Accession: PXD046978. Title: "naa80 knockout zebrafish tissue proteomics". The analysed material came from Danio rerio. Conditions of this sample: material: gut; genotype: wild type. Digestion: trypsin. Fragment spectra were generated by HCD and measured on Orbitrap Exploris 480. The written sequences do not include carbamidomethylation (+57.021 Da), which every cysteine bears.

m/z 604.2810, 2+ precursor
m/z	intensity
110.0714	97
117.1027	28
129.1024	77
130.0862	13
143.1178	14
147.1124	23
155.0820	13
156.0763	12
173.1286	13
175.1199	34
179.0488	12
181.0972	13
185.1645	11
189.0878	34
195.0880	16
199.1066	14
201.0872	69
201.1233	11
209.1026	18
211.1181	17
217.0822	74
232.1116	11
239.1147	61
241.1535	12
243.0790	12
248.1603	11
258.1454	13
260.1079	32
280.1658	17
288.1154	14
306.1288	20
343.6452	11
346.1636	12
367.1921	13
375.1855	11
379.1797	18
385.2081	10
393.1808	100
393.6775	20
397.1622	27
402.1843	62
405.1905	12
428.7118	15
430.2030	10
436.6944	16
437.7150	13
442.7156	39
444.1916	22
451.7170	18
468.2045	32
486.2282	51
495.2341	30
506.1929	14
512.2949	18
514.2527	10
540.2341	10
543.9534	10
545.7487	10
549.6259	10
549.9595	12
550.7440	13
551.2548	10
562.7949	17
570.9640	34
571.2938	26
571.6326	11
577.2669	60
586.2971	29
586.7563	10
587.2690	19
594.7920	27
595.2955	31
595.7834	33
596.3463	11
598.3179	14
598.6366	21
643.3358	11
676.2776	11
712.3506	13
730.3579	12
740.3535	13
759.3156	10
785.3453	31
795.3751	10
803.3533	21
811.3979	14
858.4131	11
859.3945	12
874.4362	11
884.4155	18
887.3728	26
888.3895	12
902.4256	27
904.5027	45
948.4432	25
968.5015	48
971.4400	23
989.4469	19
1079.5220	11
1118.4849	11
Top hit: VCHAHPTVSEA (prob. 99%)
Modified residues: only the fixed ones; Chemical formula: C50H78N16O17S; Theoretical neutral mass: 1206.5452 Da; Precursor error: +1.9 ppm; Backbone bonds with an ion: 7 of 10; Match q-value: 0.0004; Precursor neutral mass: 1206.547 Da
Ions assigned:
110.07: imm. H
201.09: y2-H2O+
232.11: a2+
260.11: b2+
288.12: y3-H2O+
306.13: y3+
385.21: internal PTVS
393.18: b7-H2O++
397.16: b3+
402.18: b7++
405.19: y4+
442.72: b8-H2O++
451.72: b8++
468.20: b4+
486.23: b9-H2O++
495.23: b9++
506.19: internal CHAH
545.75: y10-H2O++
550.74: b10-H2O++
740.35: y7+
785.35: b7-H2O+
803.35: b7+
811.40: y8+
874.44: a8+
884.42: b8-H2O+
902.43: b8+
948.44: y9+
971.44: b9-H2O+
989.45: b9+
1118.48: b10+